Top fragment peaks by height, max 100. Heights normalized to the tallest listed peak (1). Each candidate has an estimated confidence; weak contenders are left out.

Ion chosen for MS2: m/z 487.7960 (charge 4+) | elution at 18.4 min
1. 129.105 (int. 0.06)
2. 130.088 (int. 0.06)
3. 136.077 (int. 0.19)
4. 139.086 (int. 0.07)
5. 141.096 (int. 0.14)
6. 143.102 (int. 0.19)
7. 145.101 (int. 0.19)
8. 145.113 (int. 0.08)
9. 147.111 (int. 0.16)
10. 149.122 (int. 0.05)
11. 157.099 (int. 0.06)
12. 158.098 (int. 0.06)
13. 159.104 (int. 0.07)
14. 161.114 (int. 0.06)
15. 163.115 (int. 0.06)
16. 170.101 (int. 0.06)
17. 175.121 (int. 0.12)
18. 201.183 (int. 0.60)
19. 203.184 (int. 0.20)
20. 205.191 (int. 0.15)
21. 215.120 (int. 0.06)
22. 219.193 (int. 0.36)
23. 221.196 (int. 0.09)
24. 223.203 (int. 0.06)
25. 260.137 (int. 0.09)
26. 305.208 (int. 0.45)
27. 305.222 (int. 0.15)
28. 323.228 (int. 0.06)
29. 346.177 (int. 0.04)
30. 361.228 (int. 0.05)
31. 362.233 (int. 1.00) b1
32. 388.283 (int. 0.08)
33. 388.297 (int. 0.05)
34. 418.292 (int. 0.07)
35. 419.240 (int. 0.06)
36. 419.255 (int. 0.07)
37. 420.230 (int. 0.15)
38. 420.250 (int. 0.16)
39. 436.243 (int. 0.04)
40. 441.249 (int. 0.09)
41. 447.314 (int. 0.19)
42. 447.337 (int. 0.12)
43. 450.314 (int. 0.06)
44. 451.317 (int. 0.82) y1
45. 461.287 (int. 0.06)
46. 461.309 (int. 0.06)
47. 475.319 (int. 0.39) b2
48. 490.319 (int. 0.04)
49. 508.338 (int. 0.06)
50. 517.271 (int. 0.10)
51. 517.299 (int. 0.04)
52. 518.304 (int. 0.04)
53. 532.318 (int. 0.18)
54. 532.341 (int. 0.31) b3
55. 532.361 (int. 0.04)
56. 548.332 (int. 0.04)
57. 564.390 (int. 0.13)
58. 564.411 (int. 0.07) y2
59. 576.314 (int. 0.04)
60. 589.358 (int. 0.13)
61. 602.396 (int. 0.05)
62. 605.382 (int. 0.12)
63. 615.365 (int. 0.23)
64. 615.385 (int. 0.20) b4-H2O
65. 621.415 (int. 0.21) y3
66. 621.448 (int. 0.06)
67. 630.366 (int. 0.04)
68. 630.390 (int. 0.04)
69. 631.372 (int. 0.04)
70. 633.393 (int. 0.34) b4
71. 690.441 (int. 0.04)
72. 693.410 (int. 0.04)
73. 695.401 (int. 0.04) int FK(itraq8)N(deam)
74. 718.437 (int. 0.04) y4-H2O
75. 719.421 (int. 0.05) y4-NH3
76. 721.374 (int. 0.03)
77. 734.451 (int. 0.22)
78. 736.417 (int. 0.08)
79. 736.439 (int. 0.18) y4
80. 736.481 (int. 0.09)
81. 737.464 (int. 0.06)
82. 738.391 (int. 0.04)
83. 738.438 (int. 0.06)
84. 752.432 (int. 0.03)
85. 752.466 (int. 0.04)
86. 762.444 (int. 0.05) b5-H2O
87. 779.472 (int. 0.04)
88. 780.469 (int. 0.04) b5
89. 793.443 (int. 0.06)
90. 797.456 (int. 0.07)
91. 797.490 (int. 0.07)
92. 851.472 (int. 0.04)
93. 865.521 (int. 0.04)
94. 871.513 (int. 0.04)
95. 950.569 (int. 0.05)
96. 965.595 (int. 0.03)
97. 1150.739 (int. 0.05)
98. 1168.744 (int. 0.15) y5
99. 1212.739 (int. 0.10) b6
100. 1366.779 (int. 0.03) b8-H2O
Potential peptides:
#1 (itraq8)-GLGTFK(itraq8)N(deam)GLK(itraq8), 98%
Modified residues: an iTRAQ 8-plex tag on the N-terminus, an iTRAQ 8-plex tag on K6, deamidation on N7 and an iTRAQ 8-plex tag on K10; Calculated mass: 1947.1921 Da; Error: -19.1 ppm; Intensity explained: 34%; Residues whose order the peaks leave open: none

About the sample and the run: Sample from Arachis hypogaea. Sample details: run type: fraction series; material: shell; extract: high-pH reversed-phase peptide fraction; itraq channels: mixed treatment conditions. Proteins were subjected to digestion with trypsin. The instrument was TripleTOF 5600.